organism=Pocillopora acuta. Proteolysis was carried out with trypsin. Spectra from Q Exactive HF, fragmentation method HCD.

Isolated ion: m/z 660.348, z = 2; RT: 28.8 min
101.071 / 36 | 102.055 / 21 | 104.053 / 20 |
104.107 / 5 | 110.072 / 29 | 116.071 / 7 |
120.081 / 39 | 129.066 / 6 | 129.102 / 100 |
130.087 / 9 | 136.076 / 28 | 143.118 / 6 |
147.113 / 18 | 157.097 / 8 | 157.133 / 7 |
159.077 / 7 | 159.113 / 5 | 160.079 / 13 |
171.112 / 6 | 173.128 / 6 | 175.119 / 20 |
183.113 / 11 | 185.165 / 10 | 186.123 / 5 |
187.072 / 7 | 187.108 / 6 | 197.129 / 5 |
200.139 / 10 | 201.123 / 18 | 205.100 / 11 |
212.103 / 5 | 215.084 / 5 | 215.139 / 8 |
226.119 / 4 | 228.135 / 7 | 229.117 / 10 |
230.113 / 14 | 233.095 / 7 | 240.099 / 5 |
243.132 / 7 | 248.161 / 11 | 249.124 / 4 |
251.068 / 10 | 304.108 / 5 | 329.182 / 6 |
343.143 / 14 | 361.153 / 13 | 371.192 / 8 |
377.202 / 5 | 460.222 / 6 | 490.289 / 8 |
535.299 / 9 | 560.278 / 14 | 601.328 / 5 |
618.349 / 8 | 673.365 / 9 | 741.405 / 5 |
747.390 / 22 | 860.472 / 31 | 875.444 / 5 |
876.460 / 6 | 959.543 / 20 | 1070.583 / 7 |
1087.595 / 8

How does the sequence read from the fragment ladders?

Precursor at m/z 660.348 and 2+, hence neutral mass 1318.681 Da.

Starting from water plus a proton (19.018), the y series reads from the C-terminus:
y1 147.113: +128.095 = K
y2 248.161: +101.048 = T
y3 377.202: +129.041 = E
y4 490.289: +113.087 = L/I
y5 618.349: +128.060 = Q
y6 747.390: +129.041 = E
y7 860.472: +113.082 = L/I
y8 959.543: +99.071 = V
y9 1087.595: +128.052 = Q
MH+ - last y ion: 232.09 = possibly M + T (order not shown)

b ions in order from the N-terminus, measured from a proton (1.007):
b2 233.095: +232.088 = possibly M + T (order not shown)
b3 361.153: +128.058 = Q
b4 460.222: +99.069 = V

The steps fix [232.088 Da]QVLEQLETK, where a mass stands for residues that they leave open. L = Leu or Ile.

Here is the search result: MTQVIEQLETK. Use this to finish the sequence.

The gap of 232.088 is MT, calculated 232.088.
Whole peptide: calculated 1318.680 Da, measured 1318.681.

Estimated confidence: very strong
Peak labels: 101.071 -> Q immonium | 102.055 -> E immonium | 104.053 -> M immonium | 129.102 -> y1-H2O+ | 130.087 -> y1-NH3+ | 147.113 -> y1+ | 205.100 -> a2+ | 215.084 -> b2-H2O+ | 233.095 -> b2+ | 248.161 -> y2+ | 329.182 -> int TQV | 343.143 -> b3-H2O+ | 361.153 -> b3+ | 371.192 -> int IEQ | 377.202 -> y3+ | 460.222 -> b4+ | 490.289 -> y4+ | 535.299 -> y9-H2O++ | 601.328 -> y5-NH3+ | 618.349 -> y5+ | 747.390 -> y6+ | 860.472 -> y7+ | 959.543 -> y8+ | 1070.583 -> y9-NH3+ | 1087.595 -> y9+